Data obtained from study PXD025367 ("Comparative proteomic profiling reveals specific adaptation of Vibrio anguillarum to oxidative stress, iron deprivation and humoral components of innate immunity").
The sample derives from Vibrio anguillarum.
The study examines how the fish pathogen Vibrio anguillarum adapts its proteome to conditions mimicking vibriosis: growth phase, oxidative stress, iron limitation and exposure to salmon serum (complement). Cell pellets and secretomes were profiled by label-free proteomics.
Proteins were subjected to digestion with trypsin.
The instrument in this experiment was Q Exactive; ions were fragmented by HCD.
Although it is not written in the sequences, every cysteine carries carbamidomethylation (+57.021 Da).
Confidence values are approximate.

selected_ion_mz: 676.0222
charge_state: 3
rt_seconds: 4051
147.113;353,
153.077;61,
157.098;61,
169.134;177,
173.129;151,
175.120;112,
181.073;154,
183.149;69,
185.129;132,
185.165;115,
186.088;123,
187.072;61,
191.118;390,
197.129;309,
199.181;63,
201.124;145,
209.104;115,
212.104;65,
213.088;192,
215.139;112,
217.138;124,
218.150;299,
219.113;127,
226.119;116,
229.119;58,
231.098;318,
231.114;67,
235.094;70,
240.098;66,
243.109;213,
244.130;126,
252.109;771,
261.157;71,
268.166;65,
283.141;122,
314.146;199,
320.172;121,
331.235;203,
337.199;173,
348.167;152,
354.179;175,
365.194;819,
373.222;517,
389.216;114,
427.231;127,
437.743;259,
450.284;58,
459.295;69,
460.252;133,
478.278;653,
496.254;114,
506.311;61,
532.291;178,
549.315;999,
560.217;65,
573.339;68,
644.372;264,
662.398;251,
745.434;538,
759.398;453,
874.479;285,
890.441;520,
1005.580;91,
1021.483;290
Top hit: [+43.0058]-HAIIALTELMMDANQLAK
Certainty: 90%
Alternative assignments: n/a
Modifications: carbamylation on the N-terminus; Molecular formula: C87H148N24O27S2; Theoretical neutral mass: 2025.0387 Da; Share of listed intensity explained: 75%; Bond coverage: 15 of 17; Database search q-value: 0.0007; Protein match: ATP-dependent 6-phosphofructokinase (pfkA, A0A191W6Z6); Protein positions: 216-233; Observed mass: 2025.045 Da
Annotation: 549.315: b5+; 365.194: b3+; 252.109: b2+; 478.278: b4+; 745.434: b7-H2O+; 890.441: y8+; 373.222: b7-H2O++; 759.398: y7+; 147.113: y1+; 231.098: internal-TE; 197.129: internal-LT-H2O; 218.150: y2+; 1021.483: y9+; 874.479: b8-H2O+; 644.372: y6+; 437.743: b8-H2O++; 662.398: b6+; 243.109: internal-NQ; 331.235: y3+; 314.146: internal-ANQ; 213.088: internal-TE-H2O; 337.199: a3+; 181.073: b1+; 201.124: y2-NH3+; 185.129: internal-AI; 427.231: internal-ANQL; 186.088: internal-AN; 215.139: internal-LT; 1005.580: b9+; 459.295: y4+; 573.339: y5+; 153.077: a1+; 187.072: internal-DA; 450.284: a4+